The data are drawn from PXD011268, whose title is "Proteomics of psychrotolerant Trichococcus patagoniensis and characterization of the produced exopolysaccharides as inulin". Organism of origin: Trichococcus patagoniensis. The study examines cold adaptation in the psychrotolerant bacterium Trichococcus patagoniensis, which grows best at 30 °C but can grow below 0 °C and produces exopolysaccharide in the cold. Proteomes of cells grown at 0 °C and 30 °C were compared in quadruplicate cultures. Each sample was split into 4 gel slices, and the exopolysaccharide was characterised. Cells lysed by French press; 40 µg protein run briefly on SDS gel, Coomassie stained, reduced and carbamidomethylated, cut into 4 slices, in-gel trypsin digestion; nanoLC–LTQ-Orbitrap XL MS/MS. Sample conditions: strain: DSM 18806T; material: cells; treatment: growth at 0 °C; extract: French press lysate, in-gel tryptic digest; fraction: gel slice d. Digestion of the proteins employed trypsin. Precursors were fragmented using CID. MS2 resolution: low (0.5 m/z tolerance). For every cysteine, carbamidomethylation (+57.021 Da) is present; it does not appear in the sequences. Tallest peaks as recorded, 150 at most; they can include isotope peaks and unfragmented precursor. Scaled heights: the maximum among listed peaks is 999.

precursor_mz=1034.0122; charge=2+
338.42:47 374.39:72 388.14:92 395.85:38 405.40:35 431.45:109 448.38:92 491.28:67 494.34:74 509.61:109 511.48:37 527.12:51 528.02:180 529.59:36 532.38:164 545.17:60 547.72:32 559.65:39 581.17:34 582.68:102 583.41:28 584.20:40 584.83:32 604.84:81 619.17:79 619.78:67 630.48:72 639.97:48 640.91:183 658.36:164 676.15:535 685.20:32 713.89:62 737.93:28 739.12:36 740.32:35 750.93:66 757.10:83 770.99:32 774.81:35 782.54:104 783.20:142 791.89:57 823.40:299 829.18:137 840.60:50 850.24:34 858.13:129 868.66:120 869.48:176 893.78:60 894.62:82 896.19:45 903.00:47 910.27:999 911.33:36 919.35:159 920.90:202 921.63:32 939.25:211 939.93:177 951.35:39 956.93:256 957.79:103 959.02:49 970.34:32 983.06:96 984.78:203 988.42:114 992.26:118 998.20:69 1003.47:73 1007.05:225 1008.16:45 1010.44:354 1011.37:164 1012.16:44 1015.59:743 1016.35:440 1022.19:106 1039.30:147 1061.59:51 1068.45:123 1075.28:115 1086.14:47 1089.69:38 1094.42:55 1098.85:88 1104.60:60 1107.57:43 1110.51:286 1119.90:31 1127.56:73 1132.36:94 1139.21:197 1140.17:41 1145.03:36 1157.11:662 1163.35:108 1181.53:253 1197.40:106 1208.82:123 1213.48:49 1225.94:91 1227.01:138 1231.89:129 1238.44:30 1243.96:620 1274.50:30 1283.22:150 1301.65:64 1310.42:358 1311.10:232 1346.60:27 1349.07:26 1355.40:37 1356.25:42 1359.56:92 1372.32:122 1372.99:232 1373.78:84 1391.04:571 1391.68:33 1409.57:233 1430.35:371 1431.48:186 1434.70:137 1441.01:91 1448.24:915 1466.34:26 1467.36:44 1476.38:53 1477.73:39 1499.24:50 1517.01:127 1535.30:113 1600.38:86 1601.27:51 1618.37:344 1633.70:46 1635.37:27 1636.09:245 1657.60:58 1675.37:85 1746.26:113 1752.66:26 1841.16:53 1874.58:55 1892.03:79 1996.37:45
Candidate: QVSTELVEAAESFGSTGAQR
How sure: high, 99%
Modified residues: none
Chemical formula: C86H139N25O34
Precursor error: +8.8 ppm
Backbone bonds with an ion: 12 of 19
Protein match: Glycine betaine/proline transport system permease protein/glycine betaine/proline transport system substrate-binding protein (C8U37_11059, A0A2T5IJZ7)
Neutral mass: 2066.010 Da
Residues whose order the peaks leave open: Q1-S3, T4-E5, T16-R20
Ion assignments:
910.27  y9
676.15  y7
1310.42  y13
1010.44  b10-H2O
823.40  y8
1110.51  y11
1181.53  y12
1409.57  y14
939.25  b9-H2O
528.02  b5-NH3
532.38  y5
658.36  b6
1039.30  y10
1163.35  y12-H2O
388.14  a4
757.10  b7
619.17  y6
545.17  b5
527.12  b5-H2O
1633.70  y16-H2O
739.12  b7-H2O
911.33  y9 13C
1752.66  y17